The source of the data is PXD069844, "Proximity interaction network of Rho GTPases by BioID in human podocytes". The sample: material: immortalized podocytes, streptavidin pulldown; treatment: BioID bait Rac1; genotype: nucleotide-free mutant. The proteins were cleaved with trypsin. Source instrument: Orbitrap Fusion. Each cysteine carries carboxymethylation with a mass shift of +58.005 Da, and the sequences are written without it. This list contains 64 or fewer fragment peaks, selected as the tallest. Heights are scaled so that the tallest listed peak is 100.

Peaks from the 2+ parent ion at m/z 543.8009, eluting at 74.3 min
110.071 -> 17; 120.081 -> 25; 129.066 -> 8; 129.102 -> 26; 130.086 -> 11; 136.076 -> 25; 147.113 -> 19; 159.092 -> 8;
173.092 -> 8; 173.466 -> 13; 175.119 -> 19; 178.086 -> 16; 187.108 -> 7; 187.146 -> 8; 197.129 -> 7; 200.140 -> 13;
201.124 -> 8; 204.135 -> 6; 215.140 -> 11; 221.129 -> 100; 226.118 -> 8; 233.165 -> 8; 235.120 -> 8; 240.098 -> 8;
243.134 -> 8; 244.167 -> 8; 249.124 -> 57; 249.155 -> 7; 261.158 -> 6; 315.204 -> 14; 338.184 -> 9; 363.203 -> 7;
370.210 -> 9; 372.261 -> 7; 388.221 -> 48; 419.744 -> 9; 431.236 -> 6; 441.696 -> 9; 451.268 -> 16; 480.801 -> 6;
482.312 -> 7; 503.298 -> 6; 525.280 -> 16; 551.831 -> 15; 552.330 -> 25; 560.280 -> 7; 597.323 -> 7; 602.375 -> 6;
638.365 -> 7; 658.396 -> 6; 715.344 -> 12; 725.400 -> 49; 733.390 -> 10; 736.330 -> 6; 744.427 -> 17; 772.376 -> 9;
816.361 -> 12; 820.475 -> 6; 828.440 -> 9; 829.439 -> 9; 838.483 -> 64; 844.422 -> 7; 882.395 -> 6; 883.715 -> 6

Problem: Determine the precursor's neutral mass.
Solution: 1085.587 Da, from (m/z − 1.00728) × 2.

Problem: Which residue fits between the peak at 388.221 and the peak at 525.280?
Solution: That is a gap of 137.059, so it matches histidine (H) (residue mass 137.059).

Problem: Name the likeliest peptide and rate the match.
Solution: TFLSIHPSGK 99%

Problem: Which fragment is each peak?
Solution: y1 (147.113), y2 (204.135), y4 (388.221), y5 (525.280), y6 (638.365), y7 (725.400), y7++ (363.203), y8 (838.483), y8++ (419.744), b2 (249.124), y1-H2O (129.102), y1-NH3 (130.086), y2-NH3 (187.108), y4-H2O (370.210), y8-H2O (820.475), a2 (221.129), int LS (201.124), int HP (235.120), int SIH (338.184), int LSIH (451.268), immonium H (110.071), immonium F (120.081)

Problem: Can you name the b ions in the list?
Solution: b2.

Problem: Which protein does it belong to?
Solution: p21-activated protein kinase-interacting protein 1 (PAK1IP1, Q9NWT1), residues 127 to 136.

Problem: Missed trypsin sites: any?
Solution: It has none.